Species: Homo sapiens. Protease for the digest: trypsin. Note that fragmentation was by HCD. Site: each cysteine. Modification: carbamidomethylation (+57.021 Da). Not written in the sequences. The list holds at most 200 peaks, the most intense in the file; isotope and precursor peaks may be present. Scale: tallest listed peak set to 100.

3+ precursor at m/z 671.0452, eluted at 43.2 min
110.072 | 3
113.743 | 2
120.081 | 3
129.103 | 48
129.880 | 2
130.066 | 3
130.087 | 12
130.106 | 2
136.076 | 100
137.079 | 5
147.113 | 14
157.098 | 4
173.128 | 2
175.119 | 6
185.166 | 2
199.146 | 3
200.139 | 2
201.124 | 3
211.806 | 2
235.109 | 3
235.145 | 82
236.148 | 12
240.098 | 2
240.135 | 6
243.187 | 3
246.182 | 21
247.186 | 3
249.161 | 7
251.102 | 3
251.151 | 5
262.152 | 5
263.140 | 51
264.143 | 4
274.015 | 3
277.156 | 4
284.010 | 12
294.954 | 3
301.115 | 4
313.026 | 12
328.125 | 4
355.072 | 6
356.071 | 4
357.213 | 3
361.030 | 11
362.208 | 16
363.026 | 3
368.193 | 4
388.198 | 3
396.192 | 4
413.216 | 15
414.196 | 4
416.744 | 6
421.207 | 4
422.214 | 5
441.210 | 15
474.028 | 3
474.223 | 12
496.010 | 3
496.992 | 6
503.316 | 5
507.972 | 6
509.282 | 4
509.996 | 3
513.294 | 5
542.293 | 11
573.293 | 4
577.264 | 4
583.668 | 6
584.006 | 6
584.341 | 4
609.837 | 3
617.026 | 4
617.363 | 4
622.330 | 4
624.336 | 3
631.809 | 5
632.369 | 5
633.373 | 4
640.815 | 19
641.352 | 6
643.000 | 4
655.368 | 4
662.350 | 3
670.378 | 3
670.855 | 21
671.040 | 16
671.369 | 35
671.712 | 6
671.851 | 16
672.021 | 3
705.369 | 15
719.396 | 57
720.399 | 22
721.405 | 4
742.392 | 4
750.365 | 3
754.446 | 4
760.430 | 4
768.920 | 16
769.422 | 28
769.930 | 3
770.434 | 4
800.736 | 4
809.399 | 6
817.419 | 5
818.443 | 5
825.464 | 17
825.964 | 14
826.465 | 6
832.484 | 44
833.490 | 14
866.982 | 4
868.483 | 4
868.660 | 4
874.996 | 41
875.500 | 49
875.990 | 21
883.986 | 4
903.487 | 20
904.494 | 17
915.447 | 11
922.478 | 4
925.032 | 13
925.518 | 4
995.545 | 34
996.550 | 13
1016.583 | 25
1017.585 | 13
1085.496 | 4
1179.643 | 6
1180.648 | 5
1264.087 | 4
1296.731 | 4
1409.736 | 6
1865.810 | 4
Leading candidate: YVVLKGDQLYISEKEVK
Match confidence: very high, 99%
Alternatives: -
Modified residues: none
Theoretical neutral mass: 2010.1037 Da
Precursor error: +5.0 ppm
Matched intensity: 64%
Cleavages seen: 10 of 16
From protein: Pleckstrin homology domain-containing family O member 1 (PLEKHO1, Q53GL0)
Protein's organism: Homo sapiens
Neutral mass: 2010.114 Da
Residues whose order the peaks leave open: Y1-V2, K5-L9, K14-E15
Fragment assignments: 147.113 (y1), 246.182 (y2), 503.316 (y4), 632.369 (y5), 719.396 (y6), 832.484 (y7), 416.744 (y7++), 995.545 (y8), 768.920 (y13++), 825.464 (y14++), 874.996 (y15++), 583.668 (y15+++), 263.140 (b2), 362.208 (b3), 1016.583 (b9), 1179.643 (b10), 129.103 (y1-H2O), 130.087 (y1-NH3), 357.213 (y3-H2O), 609.837 (y10-H2O++), 235.145 (a2), 671.040 (prec+++), 173.128 (internal IS-CO), 199.146 (internal VV), 201.124 (internal IS), 249.161 (internal LY-CO), 277.156 (internal LY), 301.115 (internal GDQ), 474.223 (internal SEKE), 136.076 (Imm-Y), 137.079 (Imm-Y 13C), 236.148 (a2 13C), 247.186 (y2 13C), 264.143 (b2 13C), 584.006 (y15+++ 13C), 584.341 (y15+++ 13C2), 633.373 (y5 13C), 671.369 (prec+++ 13C), 720.399 (y6 13C), 721.405 (y6 13C2), 769.422 (y13++ 13C), 769.930 (y13++ 13C2), 770.434 (y13++ 13C3), 825.964 (y14++ 13C), 826.465 (y14++ 13C2), 833.490 (y7 13C), 875.500 (y15++ 13C), 996.550 (y8 13C), 1017.585 (b9 13C), 1180.648 (b10 13C)